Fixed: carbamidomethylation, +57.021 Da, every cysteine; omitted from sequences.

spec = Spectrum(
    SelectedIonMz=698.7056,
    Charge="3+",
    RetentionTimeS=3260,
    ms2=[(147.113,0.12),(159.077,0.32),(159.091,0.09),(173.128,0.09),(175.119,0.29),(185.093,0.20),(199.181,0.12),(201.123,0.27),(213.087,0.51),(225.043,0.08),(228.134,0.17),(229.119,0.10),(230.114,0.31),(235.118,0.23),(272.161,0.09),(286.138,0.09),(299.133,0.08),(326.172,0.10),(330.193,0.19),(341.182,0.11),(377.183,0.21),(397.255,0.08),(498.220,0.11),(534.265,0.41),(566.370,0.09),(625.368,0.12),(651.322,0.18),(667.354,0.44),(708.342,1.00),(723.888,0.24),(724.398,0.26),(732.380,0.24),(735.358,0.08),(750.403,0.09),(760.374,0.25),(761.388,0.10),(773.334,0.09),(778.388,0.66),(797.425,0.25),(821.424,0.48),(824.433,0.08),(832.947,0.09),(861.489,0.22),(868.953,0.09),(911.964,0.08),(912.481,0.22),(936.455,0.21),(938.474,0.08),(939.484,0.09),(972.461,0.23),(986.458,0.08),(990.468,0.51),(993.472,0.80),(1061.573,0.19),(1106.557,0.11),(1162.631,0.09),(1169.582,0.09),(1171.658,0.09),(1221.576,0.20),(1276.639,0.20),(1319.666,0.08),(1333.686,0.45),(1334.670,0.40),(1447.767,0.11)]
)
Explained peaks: 147.113 [y1], 397.255 [y3], 625.368 [y5], 861.489 [y7], 1061.573 [y9], 1162.631 [y10], 1333.686 [y12], 667.354 [y12^2+], 723.888 [y13^2+], 797.425 [y14^2+], 832.947 [y15^2+], 911.964 [y17^2+], 159.077 [b2], 272.161 [b3], 824.433 [y15-17^2+], 341.182 [b4-18], 230.114 [internal-SAA], 377.183 [internal-SAAF]
Peptide: TGISAAFIGNTAEHVIDHLK - 99%
Chemical formula: C93H148N26O29
Share of listed intensity explained: 25%
Bonds covered: 12 of 19
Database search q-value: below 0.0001
Neutral mass: 2093.095 Da
Order taken from the database: T1-G2, S4-A5, G9-N10, A12-E13, H14-V15, I16-D17, H18-L19

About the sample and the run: Proteins were cut into peptides with trypsin. Which instrument and fragmentation? Q Exactive HF and HCD.